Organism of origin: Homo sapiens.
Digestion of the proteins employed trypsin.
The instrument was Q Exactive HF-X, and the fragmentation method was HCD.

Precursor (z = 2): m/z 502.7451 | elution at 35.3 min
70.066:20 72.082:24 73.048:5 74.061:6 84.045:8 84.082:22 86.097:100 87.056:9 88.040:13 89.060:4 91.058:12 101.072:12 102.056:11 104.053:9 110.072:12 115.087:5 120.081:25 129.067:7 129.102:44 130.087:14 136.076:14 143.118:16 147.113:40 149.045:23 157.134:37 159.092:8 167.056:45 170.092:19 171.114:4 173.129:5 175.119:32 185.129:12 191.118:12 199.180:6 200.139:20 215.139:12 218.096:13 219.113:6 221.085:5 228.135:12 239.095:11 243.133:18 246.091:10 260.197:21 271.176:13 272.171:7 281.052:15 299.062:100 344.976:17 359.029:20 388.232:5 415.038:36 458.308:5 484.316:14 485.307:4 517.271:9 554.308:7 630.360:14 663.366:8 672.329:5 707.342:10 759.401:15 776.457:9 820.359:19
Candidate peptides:
#1 NMEIEVNR	0.99
Molecular formula: C40H69N13O15S
Calculated mass: 1003.4757 Da
Mass error: -0.0 ppm
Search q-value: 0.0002
Organism: Homo sapiens
Order not shown by the fragments: N1-M2, V6-N7
Assigned peaks: 175.119 [y1], 388.232 [y3], 517.271 [y4], 630.360 [y5], 759.401 [y6], 246.091 [b2], 87.056 [a1], 218.096 [a2], 72.082 [imm(V)], 84.045 [imm(E-18)], 86.097 [imm(L/I)], 102.056 [imm(E)], 104.053 [imm(M)]